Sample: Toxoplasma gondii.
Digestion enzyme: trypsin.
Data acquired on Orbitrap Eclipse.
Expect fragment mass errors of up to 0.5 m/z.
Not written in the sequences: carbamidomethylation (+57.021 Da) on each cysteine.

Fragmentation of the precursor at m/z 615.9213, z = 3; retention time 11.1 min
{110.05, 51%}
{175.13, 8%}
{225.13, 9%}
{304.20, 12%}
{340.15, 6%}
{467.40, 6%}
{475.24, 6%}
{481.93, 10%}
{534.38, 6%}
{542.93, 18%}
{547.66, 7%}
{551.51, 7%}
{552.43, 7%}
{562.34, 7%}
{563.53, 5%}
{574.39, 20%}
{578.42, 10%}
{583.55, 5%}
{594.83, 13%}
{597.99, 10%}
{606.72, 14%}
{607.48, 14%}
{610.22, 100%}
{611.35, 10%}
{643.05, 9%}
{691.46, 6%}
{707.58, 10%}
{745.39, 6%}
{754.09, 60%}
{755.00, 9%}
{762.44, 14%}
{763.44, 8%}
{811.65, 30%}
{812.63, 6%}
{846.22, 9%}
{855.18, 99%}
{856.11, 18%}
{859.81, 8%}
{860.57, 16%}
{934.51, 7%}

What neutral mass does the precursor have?
Mass (neutral) 1844.742 Da, computed as (m/z − 1.00728) × 3.

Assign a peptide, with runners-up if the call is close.
HSDTRGEEGDAEEEER - almost certain

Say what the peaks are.
110.05 = Imm-H, 175.13 = y1, 225.13 = b2, 304.20 = y2, 340.15 = b3, 542.93 = b10(2+), 562.34 = y4, 578.42 = b11(2+), 610.22 = p-H2O(3+), 643.05 = b12(2+), 691.46 = y5, 707.58 = b13(2+), 754.09 = y13(2+), 762.44 = y6, 763.44 = y6 13C, 811.65 = y14(2+), 846.22 = y15-H2O(2+) or y15-NH3(2+), 855.18 = y15(2+), 934.51 = y8

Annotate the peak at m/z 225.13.
You are looking at b2 at m/z 225.13, which corresponds to the first 2 residues (HS), charge 1+.